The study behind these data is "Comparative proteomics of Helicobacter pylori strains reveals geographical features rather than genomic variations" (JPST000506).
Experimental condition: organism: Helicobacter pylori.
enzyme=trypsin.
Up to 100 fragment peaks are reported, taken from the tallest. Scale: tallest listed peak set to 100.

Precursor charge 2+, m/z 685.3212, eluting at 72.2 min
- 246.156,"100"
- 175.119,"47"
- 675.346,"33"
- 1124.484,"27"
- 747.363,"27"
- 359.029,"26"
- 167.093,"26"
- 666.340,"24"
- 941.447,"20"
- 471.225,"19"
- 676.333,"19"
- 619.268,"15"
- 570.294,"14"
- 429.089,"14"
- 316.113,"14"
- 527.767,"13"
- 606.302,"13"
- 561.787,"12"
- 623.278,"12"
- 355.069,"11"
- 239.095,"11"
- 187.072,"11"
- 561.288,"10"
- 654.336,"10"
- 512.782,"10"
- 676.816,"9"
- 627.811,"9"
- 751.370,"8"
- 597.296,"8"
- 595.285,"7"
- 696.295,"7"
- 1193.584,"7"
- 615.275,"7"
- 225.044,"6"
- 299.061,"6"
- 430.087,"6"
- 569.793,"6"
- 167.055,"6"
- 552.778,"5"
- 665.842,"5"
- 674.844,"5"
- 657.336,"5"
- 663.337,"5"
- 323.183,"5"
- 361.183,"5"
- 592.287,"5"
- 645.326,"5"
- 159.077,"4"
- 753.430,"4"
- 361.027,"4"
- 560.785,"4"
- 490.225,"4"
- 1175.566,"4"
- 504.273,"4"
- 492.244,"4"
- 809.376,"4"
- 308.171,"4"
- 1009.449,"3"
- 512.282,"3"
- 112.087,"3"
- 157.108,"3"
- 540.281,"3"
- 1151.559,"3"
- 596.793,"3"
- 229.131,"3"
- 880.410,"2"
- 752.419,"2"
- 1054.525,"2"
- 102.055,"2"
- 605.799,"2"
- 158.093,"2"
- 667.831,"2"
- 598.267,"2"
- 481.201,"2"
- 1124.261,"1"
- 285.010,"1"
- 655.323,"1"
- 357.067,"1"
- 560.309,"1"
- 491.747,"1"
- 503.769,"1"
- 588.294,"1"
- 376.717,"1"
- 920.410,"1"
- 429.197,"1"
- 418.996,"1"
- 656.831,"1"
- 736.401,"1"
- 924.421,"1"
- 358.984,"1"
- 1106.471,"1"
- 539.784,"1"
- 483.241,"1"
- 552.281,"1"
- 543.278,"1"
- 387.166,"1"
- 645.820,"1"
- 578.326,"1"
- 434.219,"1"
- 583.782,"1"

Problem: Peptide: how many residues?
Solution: Residue count: 11.

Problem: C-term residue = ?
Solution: R = arginine.

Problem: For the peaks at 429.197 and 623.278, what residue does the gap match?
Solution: The residue mass of histidine (H) with carbamidomethylation is 194.080, which matches the gap of 194.081.

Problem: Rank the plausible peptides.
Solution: DAELH(cam)KEEDAR
How sure: 90%

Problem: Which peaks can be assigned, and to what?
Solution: y1 +R = 175.119, y2 +A = 246.156, y3 +D = 361.183, y4 +E = 490.225, y5 +E = 619.268, y6 +K = 747.363, y7 +H(cam) = 941.447, y7^2 = 471.225, y8 +L = 1054.525, y8^2 = 527.767, y9^2 +E = 592.287, y10^2 +A = 627.811, b2 +DA = 187.072, b3 +E = 316.113, b4 +L = 429.197, b5 +H(cam) = 623.278, b6 +K = 751.370, b7 +E = 880.410, b8 +E = 1009.449, b9 +D = 1124.484, b10^2 +A = 598.267, y1-H2O = 157.108, y1-NH3 = 158.093, y2-NH3 = 229.131, y7-NH3 = 924.421, b9-H2O = 1106.471, a2 = 159.077, a5 = 595.285, int(LH(cam)) = 308.171, int(H(cam)K) = 323.183, imm. E = 102.055, imm. R-NH3 = 112.087

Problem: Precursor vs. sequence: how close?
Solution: The calculated m/z comes out at 685.3208, for an error of +0.6 ppm.

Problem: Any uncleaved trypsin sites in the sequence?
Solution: Count: 1. Location: after K6.

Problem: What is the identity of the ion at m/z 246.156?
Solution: The identity of the m/z 246.156 peak is y2: the last 2 residues (AR), charge 1+.

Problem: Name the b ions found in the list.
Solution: b2, b3, b4, b5, b6, b7, b8, b9 and b10.